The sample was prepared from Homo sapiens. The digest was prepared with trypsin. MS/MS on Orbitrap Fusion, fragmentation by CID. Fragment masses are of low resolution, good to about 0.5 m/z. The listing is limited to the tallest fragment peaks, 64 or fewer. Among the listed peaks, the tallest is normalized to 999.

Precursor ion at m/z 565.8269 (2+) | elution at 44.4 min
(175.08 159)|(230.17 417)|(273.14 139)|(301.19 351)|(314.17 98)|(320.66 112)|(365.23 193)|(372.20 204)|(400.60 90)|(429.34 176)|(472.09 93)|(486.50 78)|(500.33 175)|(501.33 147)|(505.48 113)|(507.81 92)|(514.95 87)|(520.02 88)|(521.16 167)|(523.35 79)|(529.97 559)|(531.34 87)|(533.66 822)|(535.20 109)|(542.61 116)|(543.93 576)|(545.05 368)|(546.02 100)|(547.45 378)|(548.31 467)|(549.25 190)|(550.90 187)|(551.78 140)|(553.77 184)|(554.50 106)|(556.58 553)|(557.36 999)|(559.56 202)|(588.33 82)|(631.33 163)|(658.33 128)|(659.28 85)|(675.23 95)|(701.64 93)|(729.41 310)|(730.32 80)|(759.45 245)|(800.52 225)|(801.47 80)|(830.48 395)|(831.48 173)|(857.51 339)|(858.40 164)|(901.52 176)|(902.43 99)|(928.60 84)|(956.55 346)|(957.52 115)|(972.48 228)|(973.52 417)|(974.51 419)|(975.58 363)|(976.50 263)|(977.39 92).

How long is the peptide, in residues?
The peptide has 10 residues.

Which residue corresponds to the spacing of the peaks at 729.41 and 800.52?
Subtraction gives 71.11, which matches the residue mass of alanine (A) (71.04).

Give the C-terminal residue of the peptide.
Arginine (R).

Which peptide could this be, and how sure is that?
(+229.16)-AAQTGAAGVR, 99%

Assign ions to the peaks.
y1 175.08, a1 273.14, b1 301.19, y3-NH3 314.17, b2 372.20, b3 500.33, precursor-H2O(2+) 556.58, y7 631.33, b5 658.33, b6 729.41, b6 M+1 730.32, y8 759.45, b7 800.52, b7 M+1 801.47, y9 830.48, y9 M+1 831.48, b8 857.51, b8 M+1 858.40, a9 928.60, b9 956.55, b9 M+1 957.52

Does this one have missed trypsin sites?
There are none.

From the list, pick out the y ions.
y1, y7, y8 and y9.

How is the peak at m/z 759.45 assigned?
m/z 759.45 is due to y8, that is, the last 8 residues (QTGAAGVR), charge 1+.